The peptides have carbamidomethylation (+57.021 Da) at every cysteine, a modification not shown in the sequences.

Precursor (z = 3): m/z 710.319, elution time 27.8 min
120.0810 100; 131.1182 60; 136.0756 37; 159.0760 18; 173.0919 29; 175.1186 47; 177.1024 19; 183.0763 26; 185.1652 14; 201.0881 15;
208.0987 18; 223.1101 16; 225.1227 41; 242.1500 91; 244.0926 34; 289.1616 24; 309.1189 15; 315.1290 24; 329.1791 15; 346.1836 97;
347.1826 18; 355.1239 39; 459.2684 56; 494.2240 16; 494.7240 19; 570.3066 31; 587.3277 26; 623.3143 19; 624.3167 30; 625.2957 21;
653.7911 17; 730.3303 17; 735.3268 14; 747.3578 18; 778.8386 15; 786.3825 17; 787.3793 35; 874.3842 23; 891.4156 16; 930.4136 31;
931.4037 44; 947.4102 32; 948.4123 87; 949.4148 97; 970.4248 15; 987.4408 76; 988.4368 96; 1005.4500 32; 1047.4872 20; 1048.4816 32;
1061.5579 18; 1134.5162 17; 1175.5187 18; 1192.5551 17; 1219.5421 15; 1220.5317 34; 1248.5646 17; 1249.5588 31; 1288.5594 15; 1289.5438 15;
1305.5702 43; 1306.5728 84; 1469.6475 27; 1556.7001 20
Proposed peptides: unknown
Observed mass: 2127.935 Da

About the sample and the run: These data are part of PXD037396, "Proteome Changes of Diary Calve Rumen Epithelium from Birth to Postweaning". The sample comes from Bos taurus. Experimental condition: strain: Holstein; material: rumen epithelium. Digestion protease: trypsin. Spectra from Q Exactive HF, fragmentation method HCD.